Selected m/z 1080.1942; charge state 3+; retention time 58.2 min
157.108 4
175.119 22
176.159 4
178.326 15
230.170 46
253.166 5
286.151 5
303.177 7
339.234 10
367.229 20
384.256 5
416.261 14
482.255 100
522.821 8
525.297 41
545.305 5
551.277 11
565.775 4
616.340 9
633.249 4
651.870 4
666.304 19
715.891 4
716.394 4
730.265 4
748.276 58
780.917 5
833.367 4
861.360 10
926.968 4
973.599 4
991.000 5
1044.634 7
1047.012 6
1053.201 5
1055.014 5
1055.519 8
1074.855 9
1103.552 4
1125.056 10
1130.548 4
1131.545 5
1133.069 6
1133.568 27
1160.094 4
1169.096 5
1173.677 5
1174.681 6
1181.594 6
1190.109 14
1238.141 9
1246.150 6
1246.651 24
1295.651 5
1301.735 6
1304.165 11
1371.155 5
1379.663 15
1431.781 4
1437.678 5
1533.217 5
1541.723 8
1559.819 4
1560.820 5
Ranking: {"(tmt)-HDC(triox)DLLREQYEEEQEAK(tmt)AELQR": "highly likely, 90%"}
Mass error: -0.2 ppm | Explained intensity: 58% | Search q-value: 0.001
Peaks accounted for:
157.108 4 y1-H2O
175.119 22 y1
176.159 4 unassigned
178.326 15 unassigned
230.170 46 whole tag
253.166 5 unassigned
286.151 5 y2-NH3
303.177 7 y2
339.234 10 a1
367.229 20 b1
384.256 5 unassigned
416.261 14 y3
482.255 100 b2
522.821 8 y7++
525.297 41 unassigned
545.305 5 y4
551.277 11 unassigned
565.775 4 b7++
616.340 9 y5
633.249 4 b3
651.870 4 unassigned
666.304 19 unassigned
715.891 4 y10++
716.394 4 y10++ M+1
730.265 4 b4-H2O
748.276 58 b4
780.917 5 unassigned
833.367 4 a5
861.360 10 b5
926.968 4 unassigned
973.599 4 y6
991.000 5 unassigned
1044.634 7 y7
1047.012 6 unassigned
1053.201 5 unassigned
1055.014 5 y15++
1055.519 8 y15++ M+1
1074.855 9 unassigned
1103.552 4 unassigned
1125.056 10 unassigned
1130.548 4 b7
1131.545 5 b7 M+1
1133.069 6 y16++
1133.568 27 unassigned
1160.094 4 unassigned
1169.096 5 unassigned
1173.677 5 y8
1174.681 6 y8 M+1
1181.594 6 unassigned
1190.109 14 unassigned
1238.141 9 unassigned
1246.150 6 y18++
1246.651 24 unassigned
1295.651 5 unassigned
1301.735 6 y9
1304.165 11 unassigned
1371.155 5 unassigned
1379.663 15 unassigned
1431.781 4 unassigned
1437.678 5 unassigned
1533.217 5 unassigned
1541.723 8 unassigned
1559.819 4 y11
1560.820 5 y11 M+1

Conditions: The sample was prepared from Mus musculus. Recorded for this sample: strain: C57BL/6J; material: quadriceps muscle; extract: TiO2 phosphopeptide enrichment (acetyl-lysine flow-through); sex: female; mixed groups: young, aged, aged + Corylin, pooled reference. The protease used was trypsin. What were the spectra measured on? Orbitrap Fusion Lumos.